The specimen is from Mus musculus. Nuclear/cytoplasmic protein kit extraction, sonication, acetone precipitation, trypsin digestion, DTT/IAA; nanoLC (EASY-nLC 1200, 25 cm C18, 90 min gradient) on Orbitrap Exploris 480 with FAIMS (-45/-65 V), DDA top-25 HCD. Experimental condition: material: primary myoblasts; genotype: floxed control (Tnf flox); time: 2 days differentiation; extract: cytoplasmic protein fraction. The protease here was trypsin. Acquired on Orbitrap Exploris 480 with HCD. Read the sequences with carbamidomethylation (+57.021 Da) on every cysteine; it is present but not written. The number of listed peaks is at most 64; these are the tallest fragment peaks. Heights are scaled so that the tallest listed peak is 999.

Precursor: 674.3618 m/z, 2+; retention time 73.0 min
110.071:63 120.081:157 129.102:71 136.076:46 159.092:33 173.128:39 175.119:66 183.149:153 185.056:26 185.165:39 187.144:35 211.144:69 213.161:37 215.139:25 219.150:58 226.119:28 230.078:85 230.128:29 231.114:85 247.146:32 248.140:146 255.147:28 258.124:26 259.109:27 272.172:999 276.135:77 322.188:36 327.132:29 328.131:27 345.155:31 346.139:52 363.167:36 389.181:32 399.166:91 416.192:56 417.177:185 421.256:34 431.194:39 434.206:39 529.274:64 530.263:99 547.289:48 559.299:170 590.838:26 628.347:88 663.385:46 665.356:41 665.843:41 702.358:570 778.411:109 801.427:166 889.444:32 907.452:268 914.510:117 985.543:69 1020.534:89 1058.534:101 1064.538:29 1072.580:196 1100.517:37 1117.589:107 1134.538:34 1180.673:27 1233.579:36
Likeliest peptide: QFSALVPAFDPR - 0.90
PTMs: none
Elemental formula: C63H94N16O17
Explained intensity: 63%
Bonds covered: 7 of 11
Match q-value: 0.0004
Organism: Mus musculus
Order not shown by the fragments: Q1-F2, P7-D10
Assigned peaks:
120.081  immonium F
175.119  y1
185.165  int LV-CO
213.161  int LV
248.140  a2
255.147  y2-NH3
258.124  b2-H2O
259.109  b2-NH3
272.172  y2
276.135  b2
345.155  b3-H2O
346.139  b3-NH3
363.167  b3
416.192  b4-H2O
417.177  b4-NH3
431.194  int PAFD
434.206  b4
529.274  b5-H2O
530.263  b5-NH3
547.289  b5
628.347  b6-H2O
665.356  precursor-H2O²⁺
665.843  precursor-NH3²⁺
702.358  y6
801.427  y7
914.510  y8
985.543  y9
1058.534  b10-H2O
1072.580  y10